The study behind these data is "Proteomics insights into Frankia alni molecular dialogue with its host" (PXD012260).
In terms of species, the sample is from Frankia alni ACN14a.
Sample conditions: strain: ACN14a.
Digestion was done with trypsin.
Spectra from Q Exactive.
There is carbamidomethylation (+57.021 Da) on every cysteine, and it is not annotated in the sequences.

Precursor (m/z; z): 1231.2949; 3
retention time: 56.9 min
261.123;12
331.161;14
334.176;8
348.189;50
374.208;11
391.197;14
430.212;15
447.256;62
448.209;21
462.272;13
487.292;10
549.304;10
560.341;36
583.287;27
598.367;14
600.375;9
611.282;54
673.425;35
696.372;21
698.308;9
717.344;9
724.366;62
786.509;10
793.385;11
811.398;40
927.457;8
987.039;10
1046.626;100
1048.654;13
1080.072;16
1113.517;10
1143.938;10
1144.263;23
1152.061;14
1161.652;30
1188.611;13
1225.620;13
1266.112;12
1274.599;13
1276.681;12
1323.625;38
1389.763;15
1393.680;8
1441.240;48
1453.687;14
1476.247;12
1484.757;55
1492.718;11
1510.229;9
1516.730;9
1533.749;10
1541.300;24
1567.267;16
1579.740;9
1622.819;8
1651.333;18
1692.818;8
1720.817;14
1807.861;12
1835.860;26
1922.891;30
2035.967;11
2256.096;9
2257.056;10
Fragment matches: 348.189 is y3 +NSK; 447.256 is y4 +V; 560.341 is y5 +I; 673.425 is y6 +L; 786.509 is y7 +I; 1046.626 is y9 +PY; 1161.652 is y10 +D; 1276.681 is y11 +D; 1389.763 is y12 +L; 987.039 is y17(2+); 1080.072 is y19(2+) +AD; 1441.240 is y25(2+); 1484.757 is y26(2+) +S; 1541.300 is y27(2+) +I; 1622.819 is y28(2+) +Y; 1651.333 is y29(2+) +G; 391.197 is b3 +FDK; 611.282 is b5 +GY; 724.366 is b6 +I; 811.398 is b7 +S; 1152.061 is b20(2+); 1266.112 is b22(2+) +LD; 1323.625 is b23(2+) +D; 1453.687 is b25(2+) +PY; 1510.229 is b26(2+) +I; 331.161 is y3-NH3; 1476.247 is y26-NH3(2+); 430.212 is b4-H2O; 793.385 is b7-H2O; 583.287 is a5; 696.372 is a6; 1225.620 is precursor-NH3(3+); 261.123 is int. PY; 334.176 is int. GYI; 374.208 is int. PYI; 462.272 is int. KGYI; 487.292 is int. PYIL; 600.375 is int. PYILI
ID: FDKGYISPYFVTDADRQEAVLDDPYILIVNSK - 0.99
Mods: none; Molecular formula: C170H255N39O53; Error: +4.6 ppm; Share of listed intensity explained: 74%; Backbone bonds with an ion: 16 of 31; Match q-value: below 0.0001